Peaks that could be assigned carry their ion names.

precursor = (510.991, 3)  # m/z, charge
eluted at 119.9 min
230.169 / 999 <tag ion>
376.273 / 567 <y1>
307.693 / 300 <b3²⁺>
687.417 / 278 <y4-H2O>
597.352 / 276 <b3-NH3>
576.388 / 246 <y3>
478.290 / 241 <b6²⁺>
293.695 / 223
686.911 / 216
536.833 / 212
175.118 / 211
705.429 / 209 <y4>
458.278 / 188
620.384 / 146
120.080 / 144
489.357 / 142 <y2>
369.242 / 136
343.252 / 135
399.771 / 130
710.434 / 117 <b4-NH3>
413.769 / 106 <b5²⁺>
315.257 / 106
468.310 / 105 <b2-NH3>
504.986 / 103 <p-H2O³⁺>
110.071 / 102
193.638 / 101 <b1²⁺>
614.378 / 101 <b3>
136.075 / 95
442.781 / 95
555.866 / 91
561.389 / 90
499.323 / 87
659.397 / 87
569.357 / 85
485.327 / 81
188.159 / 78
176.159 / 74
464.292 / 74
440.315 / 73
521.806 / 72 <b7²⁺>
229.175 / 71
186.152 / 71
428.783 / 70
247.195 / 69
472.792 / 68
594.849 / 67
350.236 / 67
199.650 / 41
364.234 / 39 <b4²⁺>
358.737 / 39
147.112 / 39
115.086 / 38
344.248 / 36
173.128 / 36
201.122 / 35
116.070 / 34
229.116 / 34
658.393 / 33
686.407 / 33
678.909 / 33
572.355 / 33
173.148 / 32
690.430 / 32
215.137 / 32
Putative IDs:
1) (+229.16)-RVELVESLK(+229.16) 0.99
Elemental formula: C63[13C]8H125N15[15N]2O19
Explained intensity: 50%
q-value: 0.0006
Residues the ladder does not order: V2-E3

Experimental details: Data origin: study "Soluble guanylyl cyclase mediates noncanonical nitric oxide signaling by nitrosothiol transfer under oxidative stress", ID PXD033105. Organisms in this study: Mus musculus and Rattus norvegicus. Proteins were cut into peptides with trypsin. For these measurements the instrument was Q Exactive HF.